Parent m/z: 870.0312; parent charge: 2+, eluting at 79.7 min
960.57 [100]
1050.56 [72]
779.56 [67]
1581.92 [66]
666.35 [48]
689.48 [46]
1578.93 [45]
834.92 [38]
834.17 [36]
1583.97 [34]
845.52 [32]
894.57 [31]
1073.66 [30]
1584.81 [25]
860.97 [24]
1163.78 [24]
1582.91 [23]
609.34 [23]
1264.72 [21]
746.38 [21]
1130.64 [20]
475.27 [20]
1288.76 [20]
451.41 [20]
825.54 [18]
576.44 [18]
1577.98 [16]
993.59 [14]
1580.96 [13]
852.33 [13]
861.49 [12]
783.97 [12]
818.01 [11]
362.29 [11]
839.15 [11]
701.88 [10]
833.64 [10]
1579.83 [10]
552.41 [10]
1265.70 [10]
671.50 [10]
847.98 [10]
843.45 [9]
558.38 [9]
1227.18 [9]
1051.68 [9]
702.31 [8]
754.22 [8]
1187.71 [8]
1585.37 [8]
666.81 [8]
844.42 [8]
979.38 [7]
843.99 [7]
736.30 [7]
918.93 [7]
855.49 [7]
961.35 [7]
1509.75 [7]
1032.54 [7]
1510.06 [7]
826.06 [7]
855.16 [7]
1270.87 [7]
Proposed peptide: (+304.21)-GLTIGVDIGGTK(+304.21) [99%]
Mods: a TMTpro tag on the N-terminus and a TMTpro tag on K12 | Formula: C65[13C]14H137N15[15N]4O23 | Precursor error: -0.4 ppm | Matched intensity: 58% | Observed mass: 1738.048 Da | Residues whose order the peaks leave open: none
What each peak is: b7 (960.57) | y8 (1050.56) | y5 (779.56) | y4 (666.35) | b4 (689.48) | b6 (845.52) | y6 (894.57) | b8 (1073.66) | precursor-H2O^2 (860.97) | y9 (1163.78) | y3 (609.34) | y10 (1264.72) | b5 (746.38) | b9 (1130.64) | b2 (475.27) | b11 (1288.76) | y1 (451.41) | b3 (576.44) | y7 (993.59) | b1 (362.29) | y2 (552.41) | y10+i (1265.70) | b4-H2O (671.50) | b3-H2O (558.38) | y8+i (1051.68) | b10 (1187.71) | y8-H2O (1032.54) | b11-H2O (1270.87)

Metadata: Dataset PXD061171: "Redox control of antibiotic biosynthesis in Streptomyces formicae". The sample was sourced from Streptomyces formicae. Conditions of this sample: material: whole-cell biomass; medium: SFM agar; time: 5 days growth. The peptides come from proteins digested with trypsin. The mass spectrometer used was Orbitrap Eclipse, with CID as the fragmentation method. Fragment tolerance: 0.5 m/z.